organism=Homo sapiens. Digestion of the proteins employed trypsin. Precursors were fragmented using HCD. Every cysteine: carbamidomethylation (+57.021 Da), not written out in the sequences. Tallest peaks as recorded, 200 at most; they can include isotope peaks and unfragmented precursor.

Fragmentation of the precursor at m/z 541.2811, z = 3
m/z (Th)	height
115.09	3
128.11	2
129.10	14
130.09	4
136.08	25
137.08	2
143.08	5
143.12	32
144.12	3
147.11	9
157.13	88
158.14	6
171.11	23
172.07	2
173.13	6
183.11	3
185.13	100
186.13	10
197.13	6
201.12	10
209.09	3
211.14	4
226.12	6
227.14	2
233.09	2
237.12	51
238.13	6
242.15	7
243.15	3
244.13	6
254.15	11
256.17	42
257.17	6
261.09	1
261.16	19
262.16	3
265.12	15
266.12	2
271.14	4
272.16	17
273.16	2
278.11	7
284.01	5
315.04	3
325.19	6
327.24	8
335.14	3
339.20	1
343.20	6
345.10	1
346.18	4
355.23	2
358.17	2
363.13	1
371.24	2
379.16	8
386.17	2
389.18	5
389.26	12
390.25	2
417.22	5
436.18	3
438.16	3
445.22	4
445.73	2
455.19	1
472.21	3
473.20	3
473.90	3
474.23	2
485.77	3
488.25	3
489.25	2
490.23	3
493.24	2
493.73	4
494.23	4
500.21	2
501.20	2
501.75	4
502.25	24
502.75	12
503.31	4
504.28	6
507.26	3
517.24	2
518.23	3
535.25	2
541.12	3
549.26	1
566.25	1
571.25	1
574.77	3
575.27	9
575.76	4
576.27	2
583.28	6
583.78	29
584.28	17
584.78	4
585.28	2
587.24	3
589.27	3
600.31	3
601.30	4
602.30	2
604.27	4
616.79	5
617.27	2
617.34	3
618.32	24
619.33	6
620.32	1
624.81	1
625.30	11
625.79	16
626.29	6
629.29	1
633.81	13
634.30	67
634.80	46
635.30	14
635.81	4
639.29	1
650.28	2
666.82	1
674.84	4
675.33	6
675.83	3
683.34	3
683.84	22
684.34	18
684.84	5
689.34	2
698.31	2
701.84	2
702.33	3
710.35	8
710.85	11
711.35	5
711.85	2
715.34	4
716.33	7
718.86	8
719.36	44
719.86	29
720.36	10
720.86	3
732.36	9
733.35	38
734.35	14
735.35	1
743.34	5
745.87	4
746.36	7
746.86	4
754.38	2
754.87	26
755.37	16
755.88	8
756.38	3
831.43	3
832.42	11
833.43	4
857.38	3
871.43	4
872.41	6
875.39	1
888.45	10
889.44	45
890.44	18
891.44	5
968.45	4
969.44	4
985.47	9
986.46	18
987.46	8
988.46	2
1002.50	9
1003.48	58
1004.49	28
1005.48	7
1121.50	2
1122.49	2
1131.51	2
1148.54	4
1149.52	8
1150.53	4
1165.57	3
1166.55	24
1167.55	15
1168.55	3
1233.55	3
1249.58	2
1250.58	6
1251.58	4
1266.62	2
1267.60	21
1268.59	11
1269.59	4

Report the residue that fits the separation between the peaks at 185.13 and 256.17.
They sit 71.04 apart, and that matches alanine (A) (residue mass 71.04).

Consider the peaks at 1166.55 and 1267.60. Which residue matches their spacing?
Here the gap is 101.05, a match for threonine (T) with its residue mass of 101.05.

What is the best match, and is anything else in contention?
LAAVTYNGVDNN(deam)KNK
Probability correct: 95%
Lower-ranked matches: nothing close

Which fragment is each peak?
mz,ion
147.11,y1
261.16,y2
389.26,y3
504.28,y4
618.32,y5
733.35,y6
832.42,y7
889.44,y8
445.22,y8 2+
1003.48,y9
502.25,y9 2+
1166.55,y10
583.78,y10 2+
1267.60,y11
634.30,y11 2+
683.84,y12 2+
719.36,y13 2+
754.87,y14 2+
185.13,b2
256.17,b3
355.23,b4
129.10,y1-H2O
130.09,y1-NH3
243.15,y2-H2O
244.13,y2-NH3
371.24,y3-H2O
715.34,y6-H2O
716.33,y6-NH3
358.17,y6-H2O 2+
871.43,y8-H2O
872.41,y8-NH3
985.47,y9-H2O
986.46,y9-NH3
493.24,y9-H2O 2+
493.73,y9-NH3 2+
1148.54,y10-H2O
1149.52,y10-NH3
574.77,y10-H2O 2+
575.27,y10-NH3 2+
1249.58,y11-H2O
1250.58,y11-NH3
625.30,y11-H2O 2+
625.79,y11-NH3 2+
674.84,y12-H2O 2+
675.33,y12-NH3 2+
710.35,y13-H2O 2+
710.85,y13-NH3 2+
745.87,y14-H2O 2+
746.36,y14-NH3 2+
157.13,a2
327.24,a4
115.09,internal-AA-CO
143.08,internal-AA
143.12,internal-AV-CO
171.11,internal-AV
172.07,internal-NG
173.13,internal-VT-CO
183.11,internal-VT-H2O
201.12,internal-VT
237.12,internal-TY-CO
242.15,internal-AAV
254.15,internal-AVT-H2O
265.12,internal-TY
271.14,internal-NGV
272.16,internal-AVT
278.11,internal-YN
335.14,internal-YNG
343.20,internal-AAVT
345.10,internal-DNN(deam)
379.16,internal-TYN
386.17,internal-NGVD
436.18,internal-TYNG
472.21,internal-NN(deam)KN
473.20,internal-DNN(deam)K
136.08,imm. Y
137.08,imm. Y 13C
144.12,internal-AV-CO 13C
158.14,a2 13C
186.13,b2 13C
238.13,internal-TY-CO 13C
257.17,b3 13C
262.16,y2 13C
266.12,internal-TY 13C
273.16,internal-AVT 13C
445.73,y8 2+ 13C
494.23,y9-NH3 2+ 13C
502.75,y9 2+ 13C
575.76,y10-NH3 2+ 13C
584.28,y10 2+ 13C
584.78,y10 2+ 13C2
585.28,y10 2+ 13C3
619.33,y5 13C
626.29,y11-NH3 2+ 13C
634.80,y11 2+ 13C
635.30,y11 2+ 13C2
635.81,y11 2+ 13C3
684.34,y12 2+ 13C
684.84,y12 2+ 13C2
711.35,y13-NH3 2+ 13C
711.85,y13-NH3 2+ 13C2
719.86,y13 2+ 13C
720.36,y13 2+ 13C2
720.86,y13 2+ 13C3
734.35,y6 13C
735.35,y6 13C2
746.86,y14-NH3 2+ 13C
755.37,y14 2+ 13C
755.88,y14 2+ 13C2
756.38,y14 2+ 13C3
833.43,y7 13C
890.44,y8 13C
891.44,y8 13C2
987.46,y9-NH3 13C
988.46,y9-NH3 13C2
1004.49,y9 13C
1005.48,y9 13C2
1150.53,y10-NH3 13C
1167.55,y10 13C
1168.55,y10 13C2
1251.58,y11-NH3 13C
1268.59,y11 13C
1269.59,y11 13C2